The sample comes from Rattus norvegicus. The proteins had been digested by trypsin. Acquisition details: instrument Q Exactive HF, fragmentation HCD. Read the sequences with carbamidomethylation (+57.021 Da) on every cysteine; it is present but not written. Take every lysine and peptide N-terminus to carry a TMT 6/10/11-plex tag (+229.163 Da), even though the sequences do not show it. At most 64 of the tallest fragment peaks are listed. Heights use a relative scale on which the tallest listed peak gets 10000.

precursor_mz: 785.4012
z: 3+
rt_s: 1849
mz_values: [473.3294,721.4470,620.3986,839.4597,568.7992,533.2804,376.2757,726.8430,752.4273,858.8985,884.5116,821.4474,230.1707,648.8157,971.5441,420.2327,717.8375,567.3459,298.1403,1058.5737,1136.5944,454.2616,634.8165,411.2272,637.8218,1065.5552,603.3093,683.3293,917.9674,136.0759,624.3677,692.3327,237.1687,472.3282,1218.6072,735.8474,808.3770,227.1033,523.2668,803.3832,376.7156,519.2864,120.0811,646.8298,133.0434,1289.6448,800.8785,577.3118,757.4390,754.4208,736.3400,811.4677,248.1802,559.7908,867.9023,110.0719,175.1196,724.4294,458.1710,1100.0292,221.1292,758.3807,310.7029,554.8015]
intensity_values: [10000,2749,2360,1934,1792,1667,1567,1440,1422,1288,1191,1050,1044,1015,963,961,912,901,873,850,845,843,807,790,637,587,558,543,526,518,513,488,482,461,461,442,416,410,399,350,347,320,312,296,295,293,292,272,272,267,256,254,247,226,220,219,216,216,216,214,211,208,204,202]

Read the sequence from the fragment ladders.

Precursor at m/z 785.4012 and 3+, hence neutral mass 2353.182 Da.

y ions, from the C-terminus, starting at water plus a proton (19.018):
y1 376.2757: +357.2579 = K(+229.16)
y2 473.3294: +97.0537 = P
y3 620.3986: +147.0692 = F
y4 721.4470: +101.0484 = T
y5 884.5116: +163.0646 = Y
y6 971.5441: +87.0325 = S
y7 1058.5737: +87.0296 = S
y8 1218.6072: +160.0335 = C(+57.02)
y9 1289.6448: +71.0376 = A
Subtracting the last y ion from MH+: 1064.54 = an unassigned stretch

b series, reading in from the N-terminus, initial value a proton (1.007):
b2 454.2616: +453.2543 = a gap, perhaps H + S, after taking off the terminal +229.16
b3 567.3459: +113.0843 = L/I
b4 624.3677: +57.0218 = G
b5 752.4273: +128.0596 = Q
b6 839.4597: +87.0324 = S
b8 1065.5552: +226.0955 = a gap, perhaps E + P
b9 1136.5944: +71.0392 = A

Result: <gap 453.2543>LGQS<gap 226.0955>ACSSYTFPK, incomplete where a mass is shown. L stands for leucine or isoleucine, which have the same mass.

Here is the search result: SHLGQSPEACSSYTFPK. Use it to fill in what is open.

Gap 453.2543 -> (+229.16)-SH (453.254)
Gap 226.0955 -> PE (226.095)
Its calculated mass is 2353.178 Da, and the precursor gives 2353.182.

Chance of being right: 99%
Marked peaks: 110.0719: immonium H, 120.0811: immonium F, 133.0434: immonium C(cam), 136.0759: immonium Y, 227.1033: internal PE, 230.1707: tag ion, 237.1687: y(2)^2+, 298.1403: internal PEA, 310.7029: y(3)^2+, 376.2757: y(1), 376.7156: b(5)^2+, 411.2272: b(6)-H2O^2+, 420.2327: b(6)^2+, 454.2616: b(2), 458.1710: internal PEAC, 473.3294: y(2), 533.2804: b(8)^2+, 559.7908: b(9)-H2O^2+, 567.3459: b(3), 568.7992: b(9)^2+, 620.3986: y(3), 624.3677: b(4), 648.8157: b(10)^2+, 683.3293: b(11)-H2O^2+, 692.3327: b(11)^2+, 721.4470: y(4), 724.4294: a(5), 726.8430: b(12)-H2O^2+, 735.8474: b(12)^2+, 752.4273: b(5), 758.3807: y(11)^2+, 808.3770: b(13)-H2O^2+, 811.4677: a(6), 821.4474: b(6)-H2O, 839.4597: b(6), 858.8985: b(14)-H2O^2+, 867.9023: b(14)^2+, 884.5116: y(5), 971.5441: y(6), 1058.5737: y(7), 1065.5552: b(8), 1136.5944: b(9), 1218.6072: y(8), 1289.6448: y(9)